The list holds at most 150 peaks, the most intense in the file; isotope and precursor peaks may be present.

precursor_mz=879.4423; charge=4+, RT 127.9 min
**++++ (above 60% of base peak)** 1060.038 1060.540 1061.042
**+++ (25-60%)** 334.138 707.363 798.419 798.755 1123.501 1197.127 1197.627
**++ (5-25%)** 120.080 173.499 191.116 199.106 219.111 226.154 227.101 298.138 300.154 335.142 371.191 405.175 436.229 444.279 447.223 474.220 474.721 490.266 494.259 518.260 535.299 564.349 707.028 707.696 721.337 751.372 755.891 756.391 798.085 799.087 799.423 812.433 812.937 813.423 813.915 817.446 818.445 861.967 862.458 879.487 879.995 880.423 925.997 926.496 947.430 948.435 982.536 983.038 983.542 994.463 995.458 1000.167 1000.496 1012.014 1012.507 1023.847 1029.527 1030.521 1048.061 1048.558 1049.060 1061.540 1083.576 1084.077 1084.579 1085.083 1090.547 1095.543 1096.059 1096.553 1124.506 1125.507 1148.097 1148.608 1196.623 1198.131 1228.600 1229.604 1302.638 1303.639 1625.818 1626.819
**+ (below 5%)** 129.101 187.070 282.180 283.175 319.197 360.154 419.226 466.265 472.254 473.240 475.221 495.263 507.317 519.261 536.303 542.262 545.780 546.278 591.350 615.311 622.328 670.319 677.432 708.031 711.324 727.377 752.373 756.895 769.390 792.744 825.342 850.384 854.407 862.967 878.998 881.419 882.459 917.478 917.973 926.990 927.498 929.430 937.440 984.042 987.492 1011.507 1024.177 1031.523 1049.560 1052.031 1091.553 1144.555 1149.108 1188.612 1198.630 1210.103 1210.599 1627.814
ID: AQVHVSEEGGEPEAMLQVLGPKPALPEGTEDTAK (99%)
PTMs: none
Theoretical neutral mass: 3513.7297 Da
Mass error: +2.9 ppm
Taxon: Mus musculus
Order taken from the database: A1-H4, E8-G9, P21-K22, P23-L25, G28-D31, T32-K34
Fragment annotation: 1123.501 [b11]; 1197.127 [y23^2 M+1]; 798.419 [y23^3 M+1]; 798.755 [y23^3 M+2]; 1197.627 [y23^2 M+2]; 947.430 [y9]; 1196.623 [y23^2]; 1124.506 [b11 M+1]; 1084.077 [y21^2 M+1]; 798.085 [y23^3]; 1198.131 [y23^2 M+3]; 1084.579 [y21^2 M+2]; 1083.576 [y21^2]; 799.087 [y23^3 M+3]; 994.463 [b10]; 474.220 [y9^2]; 983.038 [y19^2 M+1]; 925.997 [y18^2]; 755.891 [y15^2]; 1048.558 [y20^2 M+1]; 812.433 [y16^2]; 983.542 [y19^2 M+2]; 298.138 [internal PEA]; 1228.600 [y12]; 535.299 [b5]; 982.536 [y19^2]; 948.435 [y9 M+1]; 1148.097 [y22^2]; 926.496 [y18^2 M+1]; 756.391 [y15^2 M+1]; 1148.608 [y22^2 M+1]; 1049.060 [y20^2 M+2]; 812.937 [y16^2 M+1]; 1125.507 [b11 M+2]; 1048.061 [y20^2]; 721.337 [y7]; 436.229 [b4]; 1229.604 [y12 M+1]; 1085.083 [y21^2 M+3]; 861.967 [y17^2]; 995.458 [b10 M+1]; 751.372 [b7]; 474.721 [y9^2 M+1]; 756.895 [y15^2 M+2]; 475.221 [y9^2 M+2]; 926.990 [y18^2 M+2]; 129.101 [y1-H2O]; 917.478 [y18-NH3^2]; 1049.560 [y20^2 M+3]; 283.175 [internal GPK]; 670.319 [internal PEAMLQ]; 752.373 [b7 M+1]; 929.430 [y9-H2O]; 622.328 [b6]; 1149.108 [y22^2 M+2]; 917.973 [y18-NH3^2 M+1]; 984.042 [y19^2 M+3]; 937.440 [b9]; 536.303 [b5 M+1]; 850.384 [y8]; 319.197 [y3]; 727.377 [y14^2]; 542.262 [internal PEAML]; 282.180 [internal PAL]; 927.498 [y18^2 M+3]

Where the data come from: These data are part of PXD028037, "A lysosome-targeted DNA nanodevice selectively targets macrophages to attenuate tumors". Origin (species): Mus musculus. Protein cleavage by trypsin. Mass spectrometer Orbitrap Fusion Lumos, fragmentation HCD.